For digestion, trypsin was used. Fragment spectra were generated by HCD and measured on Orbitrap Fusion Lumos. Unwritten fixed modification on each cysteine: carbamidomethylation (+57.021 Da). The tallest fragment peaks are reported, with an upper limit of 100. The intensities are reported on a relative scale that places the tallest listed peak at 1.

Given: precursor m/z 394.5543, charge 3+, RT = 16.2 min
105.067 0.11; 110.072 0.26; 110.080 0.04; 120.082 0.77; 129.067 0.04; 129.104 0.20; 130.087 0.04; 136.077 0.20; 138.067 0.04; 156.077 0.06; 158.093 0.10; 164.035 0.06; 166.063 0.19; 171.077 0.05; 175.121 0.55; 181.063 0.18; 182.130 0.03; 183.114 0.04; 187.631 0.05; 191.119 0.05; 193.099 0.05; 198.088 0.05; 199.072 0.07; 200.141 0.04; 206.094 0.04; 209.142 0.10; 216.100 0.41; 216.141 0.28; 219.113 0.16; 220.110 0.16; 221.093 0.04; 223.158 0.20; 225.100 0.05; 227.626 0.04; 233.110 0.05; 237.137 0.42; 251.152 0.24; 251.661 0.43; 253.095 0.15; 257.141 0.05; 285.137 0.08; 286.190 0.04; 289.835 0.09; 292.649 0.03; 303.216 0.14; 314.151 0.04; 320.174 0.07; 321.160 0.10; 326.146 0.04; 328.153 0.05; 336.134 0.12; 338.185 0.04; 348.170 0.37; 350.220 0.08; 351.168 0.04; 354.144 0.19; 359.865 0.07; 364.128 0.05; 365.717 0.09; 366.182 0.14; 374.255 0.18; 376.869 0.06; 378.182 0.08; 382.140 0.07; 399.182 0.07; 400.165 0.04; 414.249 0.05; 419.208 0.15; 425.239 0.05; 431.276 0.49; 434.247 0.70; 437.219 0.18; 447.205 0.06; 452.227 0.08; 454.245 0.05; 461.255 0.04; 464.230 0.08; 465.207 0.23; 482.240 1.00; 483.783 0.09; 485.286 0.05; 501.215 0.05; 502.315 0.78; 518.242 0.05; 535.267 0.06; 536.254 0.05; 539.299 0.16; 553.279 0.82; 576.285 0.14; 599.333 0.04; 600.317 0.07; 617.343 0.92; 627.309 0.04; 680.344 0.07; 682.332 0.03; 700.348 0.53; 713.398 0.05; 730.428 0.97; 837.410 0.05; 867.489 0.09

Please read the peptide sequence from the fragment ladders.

Given a precursor m/z of 394.5543 and a charge of 3+, the neutral mass equals 1180.641 Da.

y ions in order from the C-terminus, measured from water plus a proton (19.018):
y1 175.121: +156.103 = R
y2 303.216: +128.095 = K
y3 374.255: +71.039 = A
y4 431.276: +57.021 = G
y5 502.315: +71.039 = A
y6 617.343: +115.028 = D
y7 730.428: +113.085 = L/I
y8 867.489: +137.061 = H
MH+ minus the last y ion: 314.16 = tentatively K + W, order unknown

The b series is read from the N-terminus and starts from a proton (1.007):
b2 216.100: +215.093 = tentatively N + T, or Q + S, order unknown
b4 452.227: +236.127 = tentatively H + V, order unknown
b6 680.344: +228.117 = tentatively D + L/I, or E + V, order unknown

Between the cleavages of b 216.100 and y 867.489, by the precursor mass: 99.07 = V

Combined: [gap 215.093]VHLDAGAKR. These steps give only the mass of each gap. Mass does not tell L from I, so L stands for either.

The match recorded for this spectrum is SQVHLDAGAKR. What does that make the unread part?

The gap of 215.093 is SQ, calculated 215.091.
The whole peptide comes to 1180.631 Da, against 1180.641 measured.

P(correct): 0.99
Fragment annotation: y7 = 730.428 | y6 = 617.343 | y5 = 502.315 | y8²⁺ = 434.247 | y1 = 175.121 | y4 = 431.276 | y5²⁺ = 251.661 | internal VH = 237.137 | b2 = 216.100 | y4²⁺ = 216.141 | imm H = 110.072 | internal HL = 251.152 | internal HL-CO = 223.158 | internal HLDA = 437.219 | y3 = 374.255 | y10-NH3²⁺ = 539.299 | y2 = 303.216 | internal HLD = 366.182 | internal VH-CO = 209.142 | y1-NH3 = 158.093 | y9²⁺ = 483.783 | y8 = 867.489 | y8³⁺ = 289.835 | y7²⁺ = 365.717 | b4 = 452.227 | internal VHL = 350.220 | b6 = 680.344 | y6-NH3 = 600.317 | b2-NH3 = 199.072 | b2-H2O = 198.088 | y5-NH3 = 485.286 | y3²⁺ = 187.631 | y7-NH3 = 713.398 | y8-H2O²⁺ = 425.239 | y4-NH3 = 414.249 | y6-H2O = 599.333 | internal AK = 200.141 | y2-NH3 = 286.190 | internal AG = 129.067